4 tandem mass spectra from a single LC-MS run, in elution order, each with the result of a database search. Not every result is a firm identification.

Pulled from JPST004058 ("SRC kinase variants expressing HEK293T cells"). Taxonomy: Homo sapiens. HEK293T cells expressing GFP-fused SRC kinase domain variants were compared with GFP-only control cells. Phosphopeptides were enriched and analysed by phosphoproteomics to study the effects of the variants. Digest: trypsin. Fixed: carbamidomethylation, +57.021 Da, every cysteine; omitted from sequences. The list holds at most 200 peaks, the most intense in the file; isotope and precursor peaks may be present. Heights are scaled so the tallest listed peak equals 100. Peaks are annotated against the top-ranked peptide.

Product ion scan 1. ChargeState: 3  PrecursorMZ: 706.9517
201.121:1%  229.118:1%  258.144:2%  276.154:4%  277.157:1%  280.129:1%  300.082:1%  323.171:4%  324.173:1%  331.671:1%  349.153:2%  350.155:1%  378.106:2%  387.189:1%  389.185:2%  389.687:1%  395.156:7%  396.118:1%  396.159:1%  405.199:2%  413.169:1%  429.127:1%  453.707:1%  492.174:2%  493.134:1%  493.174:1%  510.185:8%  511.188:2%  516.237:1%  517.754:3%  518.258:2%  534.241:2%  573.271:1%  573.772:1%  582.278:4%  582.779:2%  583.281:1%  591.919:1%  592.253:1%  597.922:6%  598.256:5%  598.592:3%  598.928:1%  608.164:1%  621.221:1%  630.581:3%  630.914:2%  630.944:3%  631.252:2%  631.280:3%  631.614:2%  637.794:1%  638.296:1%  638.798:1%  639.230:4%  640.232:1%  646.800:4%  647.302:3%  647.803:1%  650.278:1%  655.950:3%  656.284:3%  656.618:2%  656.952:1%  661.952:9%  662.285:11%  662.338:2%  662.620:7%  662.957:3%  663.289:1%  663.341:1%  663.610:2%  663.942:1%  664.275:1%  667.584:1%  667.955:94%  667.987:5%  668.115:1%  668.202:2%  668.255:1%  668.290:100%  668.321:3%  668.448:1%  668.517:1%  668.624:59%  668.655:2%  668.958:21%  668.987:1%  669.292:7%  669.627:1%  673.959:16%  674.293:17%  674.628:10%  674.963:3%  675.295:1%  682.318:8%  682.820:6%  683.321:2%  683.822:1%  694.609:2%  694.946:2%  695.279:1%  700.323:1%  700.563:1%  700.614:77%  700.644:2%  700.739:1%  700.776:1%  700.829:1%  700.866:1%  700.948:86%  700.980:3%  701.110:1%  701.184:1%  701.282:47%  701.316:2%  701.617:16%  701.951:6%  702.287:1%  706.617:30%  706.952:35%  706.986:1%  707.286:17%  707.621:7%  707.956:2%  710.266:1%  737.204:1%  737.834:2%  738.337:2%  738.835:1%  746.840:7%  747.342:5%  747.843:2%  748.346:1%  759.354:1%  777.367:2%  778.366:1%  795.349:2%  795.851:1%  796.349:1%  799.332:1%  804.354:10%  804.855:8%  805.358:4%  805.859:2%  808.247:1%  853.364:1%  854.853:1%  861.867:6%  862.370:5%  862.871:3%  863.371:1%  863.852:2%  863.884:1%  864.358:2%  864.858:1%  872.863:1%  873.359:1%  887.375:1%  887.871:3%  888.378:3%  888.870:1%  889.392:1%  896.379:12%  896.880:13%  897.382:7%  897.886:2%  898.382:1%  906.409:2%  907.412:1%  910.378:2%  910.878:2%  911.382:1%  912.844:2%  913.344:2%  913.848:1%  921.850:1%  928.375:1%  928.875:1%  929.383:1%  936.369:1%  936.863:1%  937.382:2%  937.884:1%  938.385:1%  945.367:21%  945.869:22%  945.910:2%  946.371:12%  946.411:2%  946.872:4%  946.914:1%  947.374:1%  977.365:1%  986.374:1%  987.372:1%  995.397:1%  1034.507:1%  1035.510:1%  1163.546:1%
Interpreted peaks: 276.15 -> y2 | 405.20 -> y3 | 534.24 -> y4 | 662.34 -> y5 | 331.67 -> y5^2 | 777.37 -> y6 | 389.19 -> y6^2 | 906.41 -> y7 | 453.71 -> y7^2 | 1034.51 -> y8 | 517.75 -> y8^2 | 1163.55 -> y9 | 582.28 -> y9^2 | 646.80 -> y10^2 | 682.32 -> y11^2 | 746.84 -> y12^2 | 804.35 -> y13^2 | 861.87 -> y14^2 | 945.37 -> y15^2 | 630.58 -> y15^3 | 229.12 -> b2 | 396.12 -> b3 | 921.85 -> b15^2 | 986.37 -> b16^2 | 258.14 -> y2-H2O | 387.19 -> y3-H2O | 516.24 -> y4-H2O | 759.35 -> y6-H2O | 573.27 -> y9-H2O^2 | 637.79 -> y10-H2O^2 | 737.83 -> y12-H2O^2 | 795.35 -> y13-H2O^2 | 896.38 -> y15-H3PO4^2 | 936.37 -> y15-H2O^2 | 945.91 -> y16-H3PO4^2 | 378.11 -> b3-H2O | 413.17 -> b4-H3PO4 | 493.13 -> b4-H2O | 608.16 -> b5-H2O | 737.20 -> b6-H2O | 808.25 -> b7-H2O | 872.86 -> b15-H3PO4^2 | 912.84 -> b15-H2O^2 | 937.38 -> b16-H3PO4^2 | 977.37 -> b16-H2O^2 | 673.96 -> prec-H3PO4^3 | 700.61 -> prec-H2O^3 | 706.62 -> prec^3 | 277.16 -> y2 M+1 | 389.69 -> y6^2 M+1 | 518.26 -> y8^2 M+1 | 573.77 -> y9-H2O^2 M+1 | 582.78 -> y9^2 M+1 | 583.28 -> y9^2 M+2 | 630.91 -> y15^3 M+1 | 631.25 -> y15^3 M+2 | 638.30 -> y10-H2O^2 M+1 | 638.80 -> y10-H2O^2 M+2 | 647.30 -> y10^2 M+1 | 647.80 -> y10^2 M+2 | 674.29 -> prec-H3PO4^3 M+1 | 674.63 -> prec-H3PO4^3 M+2 | 674.96 -> prec-H3PO4^3 M+3 | 682.82 -> y11^2 M+1 | 683.32 -> y11^2 M+2 | 683.82 -> y11^2 M+3 | 706.95 -> prec^3 M+1 | 707.29 -> prec^3 M+2 | 707.62 -> prec^3 M+3 | 738.34 -> y12-H2O^2 M+1 | 738.84 -> y12-H2O^2 M+2 | 747.34 -> y12^2 M+1 | 747.84 -> y12^2 M+2 | 748.35 -> y12^2 M+3 | 778.37 -> y6 M+1 | 795.85 -> y13-H2O^2 M+1 | 796.35 -> y13-H2O^2 M+2 | 804.86 -> y13^2 M+1 | 805.36 -> y13^2 M+2 | 805.86 -> y13^2 M+3 | 862.37 -> y14^2 M+1 | 862.87 -> y14^2 M+2 | 863.37 -> y14^2 M+3 | 873.36 -> b15-H3PO4^2 M+1 | 896.88 -> y15-H3PO4^2 M+1 | 897.38 -> y15-H3PO4^2 M+2 | 897.89 -> y15-H3PO4^2 M+3 | 907.41 -> y7 M+1 | 913.34 -> b15-H2O^2 M+1 | 913.85 -> b15-H2O^2 M+2 | 936.86 -> y15-H2O^2 M+1 | 937.88 -> b16-H3PO4^2 M+1 | 938.39 -> b16-H3PO4^2 M+2 | 945.87 -> y15^2 M+1 | 946.37 -> y15^2 M+2 | 946.41 -> y16-H3PO4^2 M+1 | 946.87 -> y15^2 M+3 | 946.91 -> y16-H3PO4^2 M+2 | 1035.51 -> y8 M+1
Putative peptide: EVS(ph)DDEAEEKEDKEEEK picked at isotope +1 - fairly high, 90%
Chemical formula: C81H129N20O44P; Stretches of unproven order: E1-V2

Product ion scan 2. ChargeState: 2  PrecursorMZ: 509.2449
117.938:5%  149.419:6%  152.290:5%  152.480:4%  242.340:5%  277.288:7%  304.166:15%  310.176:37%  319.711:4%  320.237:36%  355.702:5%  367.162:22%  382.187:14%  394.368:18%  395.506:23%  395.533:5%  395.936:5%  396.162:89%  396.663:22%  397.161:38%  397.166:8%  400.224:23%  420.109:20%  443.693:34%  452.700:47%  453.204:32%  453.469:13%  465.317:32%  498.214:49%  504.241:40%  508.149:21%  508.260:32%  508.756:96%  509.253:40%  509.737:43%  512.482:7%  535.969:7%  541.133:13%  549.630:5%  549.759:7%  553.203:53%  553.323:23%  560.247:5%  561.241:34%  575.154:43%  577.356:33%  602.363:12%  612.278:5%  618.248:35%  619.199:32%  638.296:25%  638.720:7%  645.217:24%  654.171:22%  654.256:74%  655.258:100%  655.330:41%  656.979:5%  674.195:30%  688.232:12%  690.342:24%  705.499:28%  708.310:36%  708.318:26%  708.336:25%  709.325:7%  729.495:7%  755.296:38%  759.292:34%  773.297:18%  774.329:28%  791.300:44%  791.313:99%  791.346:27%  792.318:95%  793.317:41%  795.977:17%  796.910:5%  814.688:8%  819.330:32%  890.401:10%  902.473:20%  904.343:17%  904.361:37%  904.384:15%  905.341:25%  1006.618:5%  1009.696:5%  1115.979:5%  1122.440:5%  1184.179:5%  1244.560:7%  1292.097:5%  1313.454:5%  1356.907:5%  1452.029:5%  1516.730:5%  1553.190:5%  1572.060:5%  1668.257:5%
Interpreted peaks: 310.18 -> y2 | 553.20 -> y3 | 654.26 -> y4 | 791.31 -> y5 | 396.16 -> y5^2 | 904.38 -> y6 | 452.70 -> y6^2 | 708.31 -> b5 | 773.30 -> y5-H2O | 443.69 -> y6-H2O^2 | 508.15 -> int TY(ph)Y | 396.66 -> y5^2 M+1 | 397.17 -> y5^2 M+2 | 453.20 -> y6^2 M+1 | 792.32 -> y5 M+1 | 793.32 -> y5 M+2
Putative peptide: ILHTY(ph)YK - medium, 80% / anything else - very low, 20%

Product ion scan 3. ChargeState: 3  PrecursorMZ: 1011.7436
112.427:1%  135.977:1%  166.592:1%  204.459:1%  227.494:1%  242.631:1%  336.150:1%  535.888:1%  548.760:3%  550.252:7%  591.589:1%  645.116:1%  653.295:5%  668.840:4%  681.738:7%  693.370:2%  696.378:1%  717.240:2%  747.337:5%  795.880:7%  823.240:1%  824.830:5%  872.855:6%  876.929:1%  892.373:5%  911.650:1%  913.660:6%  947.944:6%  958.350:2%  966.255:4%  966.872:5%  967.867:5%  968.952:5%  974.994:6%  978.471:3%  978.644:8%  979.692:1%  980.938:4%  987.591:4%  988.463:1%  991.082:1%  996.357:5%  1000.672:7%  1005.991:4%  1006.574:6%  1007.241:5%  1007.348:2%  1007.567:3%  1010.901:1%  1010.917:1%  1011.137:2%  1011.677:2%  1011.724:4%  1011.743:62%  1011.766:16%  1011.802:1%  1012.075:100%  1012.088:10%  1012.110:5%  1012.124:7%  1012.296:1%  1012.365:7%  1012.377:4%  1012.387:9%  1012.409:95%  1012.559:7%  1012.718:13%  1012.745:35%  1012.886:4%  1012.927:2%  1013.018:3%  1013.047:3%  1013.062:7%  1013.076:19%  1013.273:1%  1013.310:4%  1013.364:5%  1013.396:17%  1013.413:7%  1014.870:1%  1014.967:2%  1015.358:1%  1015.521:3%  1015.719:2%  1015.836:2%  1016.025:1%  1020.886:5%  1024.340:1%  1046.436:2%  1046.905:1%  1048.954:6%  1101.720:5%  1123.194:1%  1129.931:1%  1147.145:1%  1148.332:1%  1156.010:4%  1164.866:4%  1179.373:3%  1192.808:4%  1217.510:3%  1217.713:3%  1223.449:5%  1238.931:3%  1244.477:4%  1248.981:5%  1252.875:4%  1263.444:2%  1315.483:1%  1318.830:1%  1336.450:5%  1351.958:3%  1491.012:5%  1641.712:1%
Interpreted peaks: none made
Putative peptide: no confident match

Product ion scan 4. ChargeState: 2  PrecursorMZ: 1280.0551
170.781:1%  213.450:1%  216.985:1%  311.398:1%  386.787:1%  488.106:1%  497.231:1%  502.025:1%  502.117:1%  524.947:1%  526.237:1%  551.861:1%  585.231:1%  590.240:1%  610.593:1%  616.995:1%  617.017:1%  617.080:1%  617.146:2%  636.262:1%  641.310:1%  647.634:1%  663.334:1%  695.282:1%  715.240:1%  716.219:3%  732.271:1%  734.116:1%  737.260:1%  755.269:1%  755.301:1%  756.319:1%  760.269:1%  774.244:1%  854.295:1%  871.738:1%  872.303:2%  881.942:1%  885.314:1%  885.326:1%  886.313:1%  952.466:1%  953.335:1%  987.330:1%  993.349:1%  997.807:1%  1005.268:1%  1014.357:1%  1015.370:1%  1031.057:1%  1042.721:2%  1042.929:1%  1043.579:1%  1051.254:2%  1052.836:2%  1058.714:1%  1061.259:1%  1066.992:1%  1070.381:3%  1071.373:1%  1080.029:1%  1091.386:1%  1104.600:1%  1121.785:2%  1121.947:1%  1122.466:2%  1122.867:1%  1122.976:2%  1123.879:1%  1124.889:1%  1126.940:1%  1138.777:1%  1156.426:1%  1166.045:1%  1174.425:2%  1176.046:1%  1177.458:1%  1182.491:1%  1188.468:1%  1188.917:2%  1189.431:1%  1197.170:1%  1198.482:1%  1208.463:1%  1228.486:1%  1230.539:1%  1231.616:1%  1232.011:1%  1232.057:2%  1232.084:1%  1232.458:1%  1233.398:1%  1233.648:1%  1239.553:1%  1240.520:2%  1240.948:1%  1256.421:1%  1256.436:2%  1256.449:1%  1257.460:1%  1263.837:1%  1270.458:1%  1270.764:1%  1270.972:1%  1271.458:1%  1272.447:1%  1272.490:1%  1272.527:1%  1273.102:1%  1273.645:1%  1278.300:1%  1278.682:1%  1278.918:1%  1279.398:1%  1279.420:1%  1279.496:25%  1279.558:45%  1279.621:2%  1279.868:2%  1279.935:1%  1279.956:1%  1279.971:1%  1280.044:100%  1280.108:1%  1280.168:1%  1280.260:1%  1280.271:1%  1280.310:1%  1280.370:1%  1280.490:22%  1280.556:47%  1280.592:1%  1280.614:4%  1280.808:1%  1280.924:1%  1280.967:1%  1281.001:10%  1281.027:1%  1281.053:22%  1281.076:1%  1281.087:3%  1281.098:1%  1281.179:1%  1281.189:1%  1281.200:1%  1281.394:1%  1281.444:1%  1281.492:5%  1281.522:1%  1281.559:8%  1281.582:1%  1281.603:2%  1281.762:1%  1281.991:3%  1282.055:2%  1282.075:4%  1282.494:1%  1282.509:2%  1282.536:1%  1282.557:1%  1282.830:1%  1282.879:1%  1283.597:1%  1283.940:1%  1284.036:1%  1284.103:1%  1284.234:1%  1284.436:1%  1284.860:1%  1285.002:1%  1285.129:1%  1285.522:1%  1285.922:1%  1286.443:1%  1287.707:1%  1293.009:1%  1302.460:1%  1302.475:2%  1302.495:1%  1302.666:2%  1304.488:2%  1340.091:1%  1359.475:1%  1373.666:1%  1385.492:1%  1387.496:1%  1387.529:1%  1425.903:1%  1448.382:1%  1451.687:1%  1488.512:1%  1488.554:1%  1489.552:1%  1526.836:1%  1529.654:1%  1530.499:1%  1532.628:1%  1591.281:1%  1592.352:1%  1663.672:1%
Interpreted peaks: none made
Putative peptide: unassigned